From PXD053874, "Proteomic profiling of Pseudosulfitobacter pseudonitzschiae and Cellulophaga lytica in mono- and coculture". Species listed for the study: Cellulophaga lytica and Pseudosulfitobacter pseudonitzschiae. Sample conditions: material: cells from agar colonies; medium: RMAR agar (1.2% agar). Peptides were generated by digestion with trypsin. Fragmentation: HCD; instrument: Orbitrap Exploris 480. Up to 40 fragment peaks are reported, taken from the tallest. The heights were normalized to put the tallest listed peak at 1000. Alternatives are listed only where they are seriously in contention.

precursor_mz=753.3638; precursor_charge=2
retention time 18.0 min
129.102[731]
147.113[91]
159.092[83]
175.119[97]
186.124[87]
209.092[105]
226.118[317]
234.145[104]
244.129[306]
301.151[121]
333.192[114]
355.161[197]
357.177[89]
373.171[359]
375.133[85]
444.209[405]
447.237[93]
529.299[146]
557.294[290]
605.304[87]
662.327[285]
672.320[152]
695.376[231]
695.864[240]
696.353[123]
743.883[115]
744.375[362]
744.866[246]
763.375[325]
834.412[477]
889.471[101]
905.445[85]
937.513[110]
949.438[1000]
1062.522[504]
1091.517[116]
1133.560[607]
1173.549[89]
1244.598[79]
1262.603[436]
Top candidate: DKEAIDATGGTNWK [high, 99%]
Modifications: none
Calculated monoisotopic mass: 1504.7158 Da
Error: -1.8 ppm
Matched intensity: 75%
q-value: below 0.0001
From protein: Tryptophan 23-dioxygenase (Celly_1079, F0REV3)
Position in protein: 268-281
Species: Cellulophaga lytica
Observed mass: 1504.713 Da
Order not fixed by the main ion series: D1-K2, G10-T11
Peak identities:
mz,ion
949.438,y9+
129.102,y1-H2O+
1133.560,y11+
1062.522,y10+
834.412,y8+
1262.603,y12+
444.209,b4+
373.171,b3+
763.375,y7+
226.118,b2-H2O+
244.129,b2+
557.294,b5+
662.327,y6+
355.161,b3-H2O+
672.320,b6+
529.299,a5+
333.192,y2+
447.237,y3+
147.113,y1+
1173.549,b12+
605.304,y5+
159.092,immonium W
1244.598,y12-H2O+